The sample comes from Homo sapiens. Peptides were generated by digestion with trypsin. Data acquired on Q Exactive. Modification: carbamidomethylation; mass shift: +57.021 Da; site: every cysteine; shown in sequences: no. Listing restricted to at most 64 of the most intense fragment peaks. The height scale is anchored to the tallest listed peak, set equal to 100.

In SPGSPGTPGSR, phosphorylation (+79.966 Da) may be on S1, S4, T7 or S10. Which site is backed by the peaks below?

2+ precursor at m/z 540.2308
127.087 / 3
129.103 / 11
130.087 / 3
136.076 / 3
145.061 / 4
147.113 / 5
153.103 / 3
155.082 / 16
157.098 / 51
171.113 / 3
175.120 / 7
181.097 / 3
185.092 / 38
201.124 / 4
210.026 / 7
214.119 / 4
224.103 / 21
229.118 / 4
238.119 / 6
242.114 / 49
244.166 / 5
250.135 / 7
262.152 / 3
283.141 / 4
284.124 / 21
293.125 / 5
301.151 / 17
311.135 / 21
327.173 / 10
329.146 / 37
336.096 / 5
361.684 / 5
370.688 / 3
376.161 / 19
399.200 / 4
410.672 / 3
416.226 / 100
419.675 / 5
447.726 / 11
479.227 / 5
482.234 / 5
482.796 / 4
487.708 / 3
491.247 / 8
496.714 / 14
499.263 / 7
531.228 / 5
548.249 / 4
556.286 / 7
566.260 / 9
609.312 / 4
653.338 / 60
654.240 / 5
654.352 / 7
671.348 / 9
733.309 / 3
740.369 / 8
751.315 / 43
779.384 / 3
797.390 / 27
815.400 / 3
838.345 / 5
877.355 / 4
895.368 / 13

Ion(s) b4 at 329.146, y7++ at 376.161 and y7 at 751.315: match for T7, no match for S4. Modification at T7 explains y2 at 262.152 and y4 at 416.226; modification at S10 does not. The modification must be on T7, not on S1, to fit b2 at 185.092, b3 at 242.114 and y7 at 751.315. site: T7 | peptide: SPGSPGT(ph)PGSR.

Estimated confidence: 99%
Explained peaks: 127.087 internal-PG-CO, 145.061 internal-GS, 155.082 internal-PG, 157.098 a2, 175.120 y1, 185.092 b2, 214.119 a3, 224.103 b3-H2O, 242.114 b3, 250.135 y5-H3PO4++, 262.152 y2, 301.151 a4, 311.135 b4-H2O, 327.173 y7-H3PO4++, 329.146 b4, 336.096 internal-PGT(ph), 370.688 y8-H3PO4++, 376.161 y7++, 399.200 y4-NH3, 410.672 y8-H2O++, 416.226 y4, 419.675 y8++, 447.726 y10-H3PO4++, 487.708 y10-H2O++, 496.714 y10++, 499.263 y5-H3PO4, 531.228 precursor-H2O++, 556.286 y6-H3PO4, 566.260 b7-H3PO4, 653.338 y7-H3PO4, 733.309 y7-H2O, 740.369 y8-H3PO4, 751.315 y7, 797.390 y9-H3PO4, 838.345 y8, 877.355 y9-H2O, 895.368 y9